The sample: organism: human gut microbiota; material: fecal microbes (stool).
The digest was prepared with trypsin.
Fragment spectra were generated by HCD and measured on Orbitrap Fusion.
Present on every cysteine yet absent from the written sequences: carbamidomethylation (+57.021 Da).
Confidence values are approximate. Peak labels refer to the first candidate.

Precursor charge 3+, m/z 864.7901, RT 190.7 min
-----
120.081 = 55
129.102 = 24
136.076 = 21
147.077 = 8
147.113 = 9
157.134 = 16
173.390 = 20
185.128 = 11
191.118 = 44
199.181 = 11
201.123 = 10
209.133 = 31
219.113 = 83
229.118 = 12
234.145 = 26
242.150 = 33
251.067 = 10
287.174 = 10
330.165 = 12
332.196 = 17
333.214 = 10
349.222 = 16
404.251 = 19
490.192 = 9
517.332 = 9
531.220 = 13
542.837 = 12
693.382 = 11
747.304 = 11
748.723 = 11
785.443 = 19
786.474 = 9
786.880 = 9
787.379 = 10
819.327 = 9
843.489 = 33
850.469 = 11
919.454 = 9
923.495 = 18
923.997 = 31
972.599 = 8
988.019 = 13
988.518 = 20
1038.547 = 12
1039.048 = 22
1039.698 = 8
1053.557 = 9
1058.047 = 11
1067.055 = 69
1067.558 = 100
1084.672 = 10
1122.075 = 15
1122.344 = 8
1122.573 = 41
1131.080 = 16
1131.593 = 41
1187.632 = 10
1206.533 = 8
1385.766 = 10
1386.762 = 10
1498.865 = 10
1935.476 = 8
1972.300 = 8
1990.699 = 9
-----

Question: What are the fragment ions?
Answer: 147.113 is y1+ +K, 234.145 is y2+ +S, 333.214 is y3+ +V, 404.251 is y4+ +A, 517.332 is y5+ +I, 786.474 is y8+ +PTA, 843.489 is y9+ +G, 1084.672 is y11+ +LK, 542.837 is y11++, 1385.766 is y14+ +ADD, 693.382 is y14++, 1498.865 is y15+ +L, 785.443 is y16++ +A, 923.495 is y18++ +FE, 988.019 is y19++ +E, 1038.547 is y20++ +T, 1067.055 is y21++ +G, 1131.080 is y22++ +Q, 1187.632 is y23++ +I, 219.113 is b2+ +FA, 332.196 is b3+ +I, 129.102 is y1-H2O+, 1058.047 is y21-H2O++, 1122.573 is y22-NH3++, 1122.075 is b22-NH3++, 191.118 is a2+, 157.134 is AI-CO internal, 185.128 is AI internal, 201.123 is DL-CO internal, 229.118 is DL internal, 242.150 is IQ internal, 120.081 is F immonium, 923.997 is y18++ 13C, 988.518 is y19++ 13C, 1039.048 is y20++ 13C, 1067.558 is y21++ 13C, 1386.762 is y14+ 13C

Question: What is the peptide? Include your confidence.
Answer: FAIQGTEFEALADDLKGPTAIAVSK - 0.99

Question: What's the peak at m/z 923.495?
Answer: The peak at m/z 923.495 is y18++: the last 18 residues (FEALADDLKGPTAIAVSK), charge 2+.

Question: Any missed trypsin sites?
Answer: 1 missed: after K16.

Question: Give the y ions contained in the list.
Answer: y1, y2, y3, y4, y5, y8, y9, y11, y14, y15, y16, y18, y19, y20, y21, y22 and y23.